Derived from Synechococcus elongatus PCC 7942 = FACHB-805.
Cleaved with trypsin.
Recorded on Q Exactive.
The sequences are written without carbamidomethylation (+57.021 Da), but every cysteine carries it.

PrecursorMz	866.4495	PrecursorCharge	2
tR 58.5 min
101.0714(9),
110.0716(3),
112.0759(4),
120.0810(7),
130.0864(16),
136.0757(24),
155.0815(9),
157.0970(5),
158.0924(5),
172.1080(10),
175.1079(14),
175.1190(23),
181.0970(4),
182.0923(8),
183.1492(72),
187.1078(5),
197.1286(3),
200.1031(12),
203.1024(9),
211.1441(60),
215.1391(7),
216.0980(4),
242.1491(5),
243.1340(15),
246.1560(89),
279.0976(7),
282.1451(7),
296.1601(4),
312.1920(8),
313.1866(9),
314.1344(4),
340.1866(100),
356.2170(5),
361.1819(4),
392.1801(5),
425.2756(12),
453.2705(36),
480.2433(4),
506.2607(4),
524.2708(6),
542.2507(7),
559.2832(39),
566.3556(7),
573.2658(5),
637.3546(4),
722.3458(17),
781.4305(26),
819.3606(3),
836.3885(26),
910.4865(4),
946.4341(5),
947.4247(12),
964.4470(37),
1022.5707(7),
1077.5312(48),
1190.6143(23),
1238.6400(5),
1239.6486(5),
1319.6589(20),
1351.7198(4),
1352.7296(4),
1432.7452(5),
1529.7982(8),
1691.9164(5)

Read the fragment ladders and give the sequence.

At charge 2+, a precursor m/z of 866.4495 gives a neutral mass of 1730.884 Da.

In the y series, reading runs from the C-terminus and begins at water plus a proton (19.018):
y1 175.1190: +156.1012 = R
y2 246.1560: +71.0370 = A
y3 361.1819: +115.0259 = D
y5 559.2832: +198.1013 = possibly P + T
y6 722.3458: +163.0626 = Y
y7 836.3885: +114.0427 = N
y8 964.4470: +128.0585 = Q
y9 1077.5312: +113.0842 = L/I
y10 1190.6143: +113.0831 = L/I
y11 1319.6589: +129.0446 = E
y12 1432.7452: +113.0863 = L/I
y13 1529.7982: +97.0530 = P
End of the y ladder to MH+: 202.09 = possibly A + M, or T + T

That gives [gap 202.09]PLELLQNY[gap 198.1013]DAR; these steps do not settle the rest. L = Leu or Ile.

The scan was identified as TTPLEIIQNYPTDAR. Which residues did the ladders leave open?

- TT: calculated 202.095, observed 202.09
- PT: calculated 198.100, observed 198.1013
Peptide mass: 1730.884 Da (calculated).

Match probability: 99%
Marked peaks: {"PLE internal": 340.1866, "y2+": 246.1560, "PL-CO internal": 183.1492, "PL internal": 211.1441, "y9+": 1077.5312, "y5+": 559.2832, "y8+": 964.4470, "PLEI internal": 453.2705, "y7+": 836.3885, "imm Y": 136.0757, "y10+": 1190.6143, "y1+": 175.1190, "y11+": 1319.6589, "y6+": 722.3458, "LE internal": 243.1340, "a2+": 175.1079, "y8-NH3+": 947.4247, "imm Q": 101.0714, "b2+": 203.1024, "y13+": 1529.7982, "TPL internal": 312.1920, "LE-CO internal": 215.1391, "y5-NH3+": 542.2507, "PLEII internal": 566.3556, "b3-H2O+": 282.1451, "b5-H2O+": 524.2708, "IQ internal": 242.1491, "y1-NH3+": 158.0924, "y12+": 1432.7452, "y8-H2O+": 946.4341, "LEI internal": 356.2170, "b6-H2O+": 637.3546, "y3+": 361.1819, "PTD internal": 314.1344, "y7-NH3+": 819.3606}